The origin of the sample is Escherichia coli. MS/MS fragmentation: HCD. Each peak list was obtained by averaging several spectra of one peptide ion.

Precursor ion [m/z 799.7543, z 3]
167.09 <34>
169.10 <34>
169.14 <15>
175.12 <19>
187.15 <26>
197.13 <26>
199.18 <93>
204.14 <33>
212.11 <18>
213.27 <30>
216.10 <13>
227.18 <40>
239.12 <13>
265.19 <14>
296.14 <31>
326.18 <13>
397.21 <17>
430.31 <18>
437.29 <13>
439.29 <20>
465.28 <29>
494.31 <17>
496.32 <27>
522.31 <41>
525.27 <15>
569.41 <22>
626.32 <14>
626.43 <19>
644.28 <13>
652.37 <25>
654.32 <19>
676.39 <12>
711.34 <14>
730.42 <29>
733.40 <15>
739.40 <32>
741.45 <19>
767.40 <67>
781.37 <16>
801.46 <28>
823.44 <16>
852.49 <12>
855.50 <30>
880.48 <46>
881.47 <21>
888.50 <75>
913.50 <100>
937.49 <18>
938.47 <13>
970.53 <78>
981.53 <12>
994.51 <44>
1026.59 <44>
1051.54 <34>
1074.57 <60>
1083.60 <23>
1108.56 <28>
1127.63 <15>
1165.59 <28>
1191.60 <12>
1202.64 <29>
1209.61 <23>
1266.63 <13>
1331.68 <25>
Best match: IITHPNFNGNTLDN[Deamidated]DIMLIKL
Conf.: fairly confident, 85%
Alternative assignments: none of these [doubtful, 15%]
Theoretical neutral mass: 2396.2410 Da | Share of listed intensity explained: 20% | Residues whose order the peaks leave open: T3-H4, P5-N6, L12-L18, I19-L21
What each peak is: 187.15 is y3 2+, 227.18 is b2, 465.28 is b4, 676.39 is b6, 823.44 is b7, 937.49 is b8, 994.51 is b9, 1108.56 is b10, 1209.61 is b11, 1191.60 is b11-H2O, 199.18 is a2, 437.29 is a4